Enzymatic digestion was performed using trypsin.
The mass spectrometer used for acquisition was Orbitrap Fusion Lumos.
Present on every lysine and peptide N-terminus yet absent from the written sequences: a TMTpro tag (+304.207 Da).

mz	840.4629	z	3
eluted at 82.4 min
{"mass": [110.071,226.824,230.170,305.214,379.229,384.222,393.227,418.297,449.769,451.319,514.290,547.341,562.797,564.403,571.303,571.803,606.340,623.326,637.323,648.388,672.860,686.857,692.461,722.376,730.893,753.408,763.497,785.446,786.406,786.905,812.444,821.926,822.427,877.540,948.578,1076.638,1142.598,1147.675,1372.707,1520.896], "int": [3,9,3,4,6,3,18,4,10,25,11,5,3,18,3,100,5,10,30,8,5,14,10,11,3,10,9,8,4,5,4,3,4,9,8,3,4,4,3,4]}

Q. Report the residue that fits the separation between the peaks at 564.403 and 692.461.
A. It works out to 128.058, which fits glutamine (Q) (residue mass 128.059).

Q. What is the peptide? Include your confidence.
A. IETHLEDMVAQANAQLK
Confidence: 0.99

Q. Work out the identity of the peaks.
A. 571.803 -> b7 2+, 637.323 -> b8 2+, 451.319 -> y1, 393.227 -> b4 2+, 564.403 -> y2, 686.857 -> b9 2+, 514.290 -> b6 2+, 722.376 -> b10 2+, 449.769 -> b5 2+, 692.461 -> y3, 877.540 -> y5, 763.497 -> y4, 648.388 -> b3, 948.578 -> y6, 785.446 -> b4, 547.341 -> b2, 786.905 -> b11 2+ M+1, 822.427 -> b12 2+ M+1, 1142.598 -> b7, 1147.675 -> y8, 418.297 -> b1, 305.214 -> tag ion, 786.406 -> b11 2+, 562.797 -> b7-H2O 2+, 110.071 -> Imm-H, 1076.638 -> y7, 821.926 -> b12 2+, 1372.707 -> b9, 384.222 -> b4-H2O 2+

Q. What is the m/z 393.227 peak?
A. m/z 393.227 represents b4 2+, namely the first 4 residues (IETH), charge 2+.

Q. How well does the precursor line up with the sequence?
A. The error is -1.7 ppm relative to the theoretical m/z of 840.4643.

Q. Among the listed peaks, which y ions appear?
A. y1, y2, y3, y4, y5, y6, y7 and y8.